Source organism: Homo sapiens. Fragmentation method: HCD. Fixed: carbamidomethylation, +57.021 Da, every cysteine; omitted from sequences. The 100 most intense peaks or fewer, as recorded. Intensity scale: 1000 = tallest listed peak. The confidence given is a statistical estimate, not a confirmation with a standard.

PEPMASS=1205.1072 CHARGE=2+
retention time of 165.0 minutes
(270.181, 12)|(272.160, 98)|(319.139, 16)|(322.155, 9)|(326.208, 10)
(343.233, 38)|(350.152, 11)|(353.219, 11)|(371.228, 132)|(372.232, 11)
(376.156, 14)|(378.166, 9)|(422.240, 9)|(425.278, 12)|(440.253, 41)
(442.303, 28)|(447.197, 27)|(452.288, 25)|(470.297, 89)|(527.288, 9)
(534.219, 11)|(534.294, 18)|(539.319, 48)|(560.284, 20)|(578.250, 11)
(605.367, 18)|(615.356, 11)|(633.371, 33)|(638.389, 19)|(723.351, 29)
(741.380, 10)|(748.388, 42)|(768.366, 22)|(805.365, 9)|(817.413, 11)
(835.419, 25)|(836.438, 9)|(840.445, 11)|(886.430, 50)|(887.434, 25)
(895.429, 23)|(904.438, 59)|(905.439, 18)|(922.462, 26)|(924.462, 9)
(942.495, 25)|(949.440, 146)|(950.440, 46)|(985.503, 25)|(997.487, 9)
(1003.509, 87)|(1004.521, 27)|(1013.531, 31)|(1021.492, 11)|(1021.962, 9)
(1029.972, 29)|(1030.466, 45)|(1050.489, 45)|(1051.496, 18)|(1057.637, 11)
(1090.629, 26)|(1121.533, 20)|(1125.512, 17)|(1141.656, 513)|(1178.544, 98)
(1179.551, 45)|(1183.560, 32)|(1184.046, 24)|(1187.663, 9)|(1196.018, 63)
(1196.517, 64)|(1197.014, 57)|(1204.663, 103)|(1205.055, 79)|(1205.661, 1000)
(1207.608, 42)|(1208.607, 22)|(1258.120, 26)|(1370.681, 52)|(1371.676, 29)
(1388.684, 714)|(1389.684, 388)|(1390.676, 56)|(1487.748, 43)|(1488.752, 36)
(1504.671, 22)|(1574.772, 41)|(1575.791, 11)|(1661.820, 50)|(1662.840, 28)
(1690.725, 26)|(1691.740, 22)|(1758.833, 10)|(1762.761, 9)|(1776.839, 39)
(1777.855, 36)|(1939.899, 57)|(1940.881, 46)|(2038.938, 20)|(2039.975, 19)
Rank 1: TGLVVYDSSVPIGATPEYLAGHY
Estimated confidence: near certain, 99%
Modifications: none; Monoisotopic mass: 2408.1900 Da; Precursor error: +4.1 ppm; Explained intensity: 51%; Protein: 28S rRNA (cytosine(4447)-C(5))-methyltransferase (NOP2, P46087); Taxon: Homo sapiens; Order not fixed by the main ion series: T1-L3, P11-I12, P16-E17, H22-Y23
Ions assigned: y2 at 319.139, y3 at 376.156, y4 at 447.197, y5 at 560.284, y6 at 723.351, y8 at 949.440, y9 at 1050.489, y10 at 1121.533, y11 at 1178.544, y13 at 1388.684, y14 at 1487.748, y15 at 1574.772, y16 at 1661.820, y17 at 1776.839, y18 at 1939.899, y19 at 2038.938, b3 at 272.160, b4 at 371.228, b5 at 470.297, b6 at 633.371, b7 at 748.388, b8 at 835.419, b9 at 922.462, y13-H2O at 1370.681, y17-H2O at 1758.833, b4-H2O at 353.219, b5-H2O at 452.288, b6-H2O at 615.356, b8-H2O at 817.413, b9-H2O at 904.438, b10-H2O at 1003.509, a4 at 343.233, a5 at 442.303, a6 at 605.367, int GLV at 270.181, int VYD at 378.166, int PIGAT at 440.253, b4 isotope at 372.232, b9-H2O isotope at 905.439, y8 isotope at 950.440, b10-H2O isotope at 1004.521, y9 isotope at 1051.496, y11 isotope at 1179.551, y13-H2O isotope at 1371.676, y13 isotope at 1389.684, y13 2nd isotope at 1390.676, y14 isotope at 1488.752, y17 isotope at 1777.855